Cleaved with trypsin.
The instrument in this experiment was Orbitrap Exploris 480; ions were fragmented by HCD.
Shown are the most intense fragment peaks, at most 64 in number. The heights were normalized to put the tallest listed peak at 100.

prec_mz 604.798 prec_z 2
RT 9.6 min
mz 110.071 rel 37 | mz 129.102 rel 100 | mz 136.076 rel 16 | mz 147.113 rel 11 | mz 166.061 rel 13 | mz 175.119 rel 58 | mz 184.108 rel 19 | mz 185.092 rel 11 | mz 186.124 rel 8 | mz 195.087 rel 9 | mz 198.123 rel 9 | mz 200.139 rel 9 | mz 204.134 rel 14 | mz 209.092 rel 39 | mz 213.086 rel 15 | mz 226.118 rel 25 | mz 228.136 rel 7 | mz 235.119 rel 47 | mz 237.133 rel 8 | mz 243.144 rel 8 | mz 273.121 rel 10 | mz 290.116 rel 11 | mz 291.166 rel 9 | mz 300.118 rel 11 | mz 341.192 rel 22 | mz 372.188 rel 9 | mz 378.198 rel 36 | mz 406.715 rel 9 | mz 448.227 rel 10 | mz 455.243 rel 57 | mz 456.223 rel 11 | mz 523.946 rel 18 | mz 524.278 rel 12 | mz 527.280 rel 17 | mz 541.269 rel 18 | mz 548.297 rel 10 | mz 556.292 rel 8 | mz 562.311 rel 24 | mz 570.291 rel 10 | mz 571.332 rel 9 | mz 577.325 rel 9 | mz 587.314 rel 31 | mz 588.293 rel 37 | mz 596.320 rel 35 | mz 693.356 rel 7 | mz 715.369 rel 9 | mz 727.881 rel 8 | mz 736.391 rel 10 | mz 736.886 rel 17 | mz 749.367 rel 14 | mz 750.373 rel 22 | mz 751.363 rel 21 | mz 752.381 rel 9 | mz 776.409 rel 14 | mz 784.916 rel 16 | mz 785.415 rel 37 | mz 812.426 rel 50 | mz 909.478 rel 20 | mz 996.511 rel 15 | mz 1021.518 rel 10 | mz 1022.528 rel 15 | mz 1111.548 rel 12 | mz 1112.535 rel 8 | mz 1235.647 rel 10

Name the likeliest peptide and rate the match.
#1 PDSPPSTSPAPR, probability 99%

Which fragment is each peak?
175.119  y1
455.243  y9 2+
812.426  y8
909.478  y9
213.086  b2
996.511  y10
300.118  b3
185.092  a2
715.369  y7
406.715  y8 2+

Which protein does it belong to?
O-antigen ligase-related domain-containing protein (Amuc_0088, B2ULE4), residues 2 to 13.

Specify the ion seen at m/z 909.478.
Assignment for m/z 909.478: y9, i.e. the last 9 residues (PPSTSPAPR), charge 1+.

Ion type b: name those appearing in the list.
b2 and b3.